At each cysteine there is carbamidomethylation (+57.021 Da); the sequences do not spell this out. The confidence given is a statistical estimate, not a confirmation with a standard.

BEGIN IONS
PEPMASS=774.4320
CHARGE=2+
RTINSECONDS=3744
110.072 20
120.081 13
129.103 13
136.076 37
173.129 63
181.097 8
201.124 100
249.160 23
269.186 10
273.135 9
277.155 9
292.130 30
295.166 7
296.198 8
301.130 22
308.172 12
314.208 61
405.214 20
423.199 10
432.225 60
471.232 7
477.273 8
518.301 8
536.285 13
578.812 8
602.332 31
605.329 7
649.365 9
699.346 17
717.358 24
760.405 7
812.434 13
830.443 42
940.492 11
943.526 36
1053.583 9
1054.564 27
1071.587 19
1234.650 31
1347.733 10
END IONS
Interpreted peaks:
imm H 110.072
imm Y 136.076
a2 173.129
b2 201.124
internal HY-CO 273.135
y2-H2O 277.155
internal YQ 292.130
y2 295.166
b3-H2O 296.198
internal HY 301.130
internal GIH 308.172
b3 314.208
internal LYQ 405.214
internal DGIH 423.199
y3 432.225
internal GIHY 471.232
b4 477.273
internal LLYQ 518.301
y5 602.332
b5 605.329
y6-H2O 699.346
y6 717.358
y7-H2O 812.434
y7 830.443
y8 943.526
y9-H2O 1053.583
y9-NH3 1054.564
y9 1071.587
y10 1234.650
y11 1347.733
Matches:
1) SLLYQILDGIHYL 90%
Modifications: none
Mass error: +6.4 ppm
Matched intensity: 87%
Backbone bonds with an ion: 9 of 12
Residues the ladder does not order: S1-L2, G9-I10, Y12-L13

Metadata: The sample analysed here came from Homo sapiens. The data were collected using HCD fragmentation.